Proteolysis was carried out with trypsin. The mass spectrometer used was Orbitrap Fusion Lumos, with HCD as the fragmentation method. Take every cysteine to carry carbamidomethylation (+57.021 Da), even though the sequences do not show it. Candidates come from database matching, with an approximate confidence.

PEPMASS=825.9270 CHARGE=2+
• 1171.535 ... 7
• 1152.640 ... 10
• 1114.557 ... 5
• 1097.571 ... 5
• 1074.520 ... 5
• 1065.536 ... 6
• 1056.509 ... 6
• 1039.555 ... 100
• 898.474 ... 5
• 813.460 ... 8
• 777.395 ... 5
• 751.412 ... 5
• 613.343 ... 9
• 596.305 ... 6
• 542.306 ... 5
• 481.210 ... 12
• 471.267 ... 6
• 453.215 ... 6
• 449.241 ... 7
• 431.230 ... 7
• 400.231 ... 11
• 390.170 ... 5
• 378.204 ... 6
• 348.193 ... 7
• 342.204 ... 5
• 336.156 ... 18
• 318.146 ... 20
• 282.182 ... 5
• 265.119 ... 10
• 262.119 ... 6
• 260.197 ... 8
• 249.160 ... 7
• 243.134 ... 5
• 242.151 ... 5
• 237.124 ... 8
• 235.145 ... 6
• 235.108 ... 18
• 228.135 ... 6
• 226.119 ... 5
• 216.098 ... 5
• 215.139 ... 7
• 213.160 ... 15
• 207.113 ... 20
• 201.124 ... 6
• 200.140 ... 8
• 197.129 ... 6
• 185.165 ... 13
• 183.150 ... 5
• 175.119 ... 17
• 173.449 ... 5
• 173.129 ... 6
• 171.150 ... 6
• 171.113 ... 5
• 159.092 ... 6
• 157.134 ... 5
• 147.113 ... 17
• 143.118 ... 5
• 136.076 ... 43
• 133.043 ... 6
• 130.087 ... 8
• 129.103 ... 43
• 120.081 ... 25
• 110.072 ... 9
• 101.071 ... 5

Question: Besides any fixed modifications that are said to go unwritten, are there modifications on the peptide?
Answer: No.

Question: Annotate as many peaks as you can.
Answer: y1 (175.12), y3 (400.23), y4 (471.27), y5 (542.31), y6 (613.34), y8 (813.46), y10 (1039.56), y11 (1152.64), b2 (235.11), b3 (336.16), b3-18 (318.15), b4-18 (481.21), a2 (207.11), internal SI-28 (173.13), internal SI (201.12), internal PQ (226.12), internal YT-28 (237.12), internal YT (265.12), internal TYL (378.20), immonium Q (101.07), immonium Y (136.08)

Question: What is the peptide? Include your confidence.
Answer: AYTYLPESIAAAPQR
Confidence: 99%

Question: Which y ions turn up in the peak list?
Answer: y1, y3, y4, y5, y6, y8, y10 and y11.

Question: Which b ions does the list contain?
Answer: b2 and b3.